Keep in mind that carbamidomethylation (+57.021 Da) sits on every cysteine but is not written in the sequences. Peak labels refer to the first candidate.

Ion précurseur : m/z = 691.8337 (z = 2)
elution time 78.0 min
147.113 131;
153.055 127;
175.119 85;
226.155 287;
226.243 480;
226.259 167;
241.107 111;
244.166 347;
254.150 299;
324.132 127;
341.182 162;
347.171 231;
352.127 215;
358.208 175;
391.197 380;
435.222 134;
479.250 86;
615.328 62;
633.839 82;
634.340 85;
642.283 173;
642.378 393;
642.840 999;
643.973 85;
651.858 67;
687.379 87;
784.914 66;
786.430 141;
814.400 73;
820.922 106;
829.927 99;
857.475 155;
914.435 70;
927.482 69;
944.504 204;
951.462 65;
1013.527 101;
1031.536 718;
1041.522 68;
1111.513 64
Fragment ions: 147.113 -> y1 +K, 244.166 -> y2 +P, 358.208 -> y3 +N, 786.430 -> y7, 857.475 -> y8 +A, 944.504 -> y9 +S, 1031.536 -> y10 +S, 352.127 -> b3 +T[Phospho]GI, 226.155 -> y2-H2O, 1013.527 -> y10-H2O, 254.150 -> b3-H3PO4, 341.182 -> b4-H3PO4, 814.400 -> b9-H3PO4, 927.482 -> b10-H3PO4, 1041.522 -> b11-H3PO4, 324.132 -> a3, 642.840 -> precursor-H3PO4^2
Candidate peptides:
  T[Phospho]GISSASDLLNPK - very strong, 99%
Mods: phosphorylation on T1 | Molecular formula: C55H96N15O24P | Monoisotopic mass: 1381.6490 Da | Mass error: +2.8 ppm | Share of listed intensity explained: 56% | Cleavages seen: 7 of 12 | Neutral mass: 1381.653 Da | Order not fixed by the main ion series: T1-I3, S7-L10

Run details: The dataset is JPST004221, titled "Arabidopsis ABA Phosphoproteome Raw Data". Taxonomy: Arabidopsis thaliana. Experimental condition: strain: Col-0; genotype: wild type; material: root; treatment: abscisic acid (ABA); dose: 50 µM; time: 0 min; extract: phosphopeptide enrichment (HAMMOC). The digest was prepared with trypsin. Mass spectrometer Q Exactive, fragmentation HCD.